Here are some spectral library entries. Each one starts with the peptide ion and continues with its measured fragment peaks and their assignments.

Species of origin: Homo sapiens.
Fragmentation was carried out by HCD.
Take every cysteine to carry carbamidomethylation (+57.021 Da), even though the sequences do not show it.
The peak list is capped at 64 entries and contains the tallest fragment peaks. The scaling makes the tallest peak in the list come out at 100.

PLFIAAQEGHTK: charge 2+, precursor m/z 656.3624
110.0726 7 imm(H)
115.0883 4
120.0825 24 imm(F)
129.1037 19 y1-H2O+
130.0874 4 y1-NH3+
134.9947 18
136.0770 9
140.0925 4
145.0333 5
147.1146 7 y1+
166.9367 4
175.1210 8
183.1512 68 a2+
185.1307 5 IA internal
185.1667 5
193.0011 6
201.1261 4
211.1462 79 b2+
215.1422 4
226.1199 7
229.1025 4
231.1140 4
233.1671 19 LF-CO internal
235.1104 5
244.3345 4
248.1623 7 y2+
251.1243 11
258.1472 5
261.1624 10 LF internal
274.1247 10
279.1205 5
286.9930 18
313.0279 4
329.0031 9
342.1967 4
358.2159 69 b3+
442.2441 8 y4+
443.3055 10 a4+
471.2997 8 b4+
480.2567 5
542.3444 7 b5+
551.2936 9 y10++
571.2828 8 y5+
617.3297 10
648.3058 9
681.3318 7 y6-H2O+
686.8473 11
699.3499 6 y6+
716.4002 7
722.3466 7
722.8548 10
723.4595 8
747.4259 6
764.3630 9
770.3837 45 y7+
772.8895 10
773.3798 20
838.4084 6
841.4216 100 y8+
846.9310 9
954.5085 52 y9+
1083.5846 6
1101.5734 70 y10+
1347.9055 8
Estimated probability: 0.99

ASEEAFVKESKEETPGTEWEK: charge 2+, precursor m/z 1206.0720
129.1027 24 y1-H2O+
175.1196 15
199.0719 6
258.1450 5 y2-H2O+
270.1098 6 b3-H2O+
276.1564 8 y2+
312.1157 6
330.1301 8 EEA internal
399.1512 15 b4-H2O+
417.1658 7 b4+
462.2350 37 y3+
470.1913 8 b5-H2O+
488.2001 19 b5+
590.2431 7
591.2775 14 y4+
617.2627 6 b6-H2O+
635.2684 21 b6+
636.2625 6
716.3251 8 b7-H2O+
718.3262 6
734.3300 5 b7+
749.3499 5 y6+
817.3893 7
832.4009 8
846.4014 100 y7+
888.9340 35 y15++
939.2007 5
944.4527 6
947.4450 23 y8+
962.9778 7
991.4656 30 b9+
998.0035 7 y17++
998.4918 17
1034.5742 7
1036.0458 13
1036.5179 7
1063.0092 8
1068.9987 7
1078.5105 15 b10+
1083.9868 5
1102.5269 7
1133.0232 7 b20++
1133.5087 22
1134.0306 8
1142.5426 6
1184.0460 7
1188.5728 24 b11-H2O+
1189.0499 6
1197.0674 28 p-H2O++
1197.5602 55 p-NH3++
1420.6549 23 y12+
1464.6874 8 b13+
1531.6844 6 y13-H2O+
1548.7605 7
1549.7228 26 y13+
1565.7260 23 b14+
1566.7356 29 b14+ isotope
1677.7860 29 y14+
1679.8297 5
1758.8159 5
1776.8671 7 y15+
1777.8715 8 y15+ isotope
1924.9524 5
1949.8799 6 b18+
Estimated probability: 0.99

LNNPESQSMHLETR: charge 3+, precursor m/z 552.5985
101.0715 15 imm(Q)
102.0556 17 imm(E)
110.0719 63 imm(H)
120.0813 34
129.1026 38
130.0654 13
130.0867 14
133.0434 13
136.0760 62
147.1131 18
159.0920 68
173.1288 23
175.1194 51 y1+
179.0490 28
183.1133 49
189.0874 11
199.1083 26 PE-CO internal
200.1399 15 a2+
201.1237 17
211.1082 33 b2-NH3+
212.0669 11
227.1031 26 PE internal
228.1348 75 b2+
229.0938 15 NN internal
236.0704 30
237.1239 58
276.1674 48 y2+
325.1514 12 b3-NH3+
328.1805 15 y5++
338.1833 13
342.1779 11 b3+
351.6882 48
405.2099 21 y3+
436.2159 17
437.2147 18 y7++
437.2505 15
438.8752 27 y11+++
444.7283 22
457.2162 41
465.5399 14
518.2949 31 y4+
531.2894 14
544.2552 11
544.7618 46 y9++
565.3107 48
600.2782 20 y10-H2O++
609.2820 20 y10++
639.8001 17
648.8027 11 y11-H2O++
655.3540 44 y5+
657.8098 100 y11++
702.3692 66
712.3564 11
714.8309 14 y12++
740.3496 17
786.3937 21 y6+
793.3862 11
838.3152 38
868.4072 21
873.4255 43 y7+
888.4501 16
1001.4807 15 y8+
1088.5177 47 y9+
1217.5587 11 y10+
Estimated probability: 0.99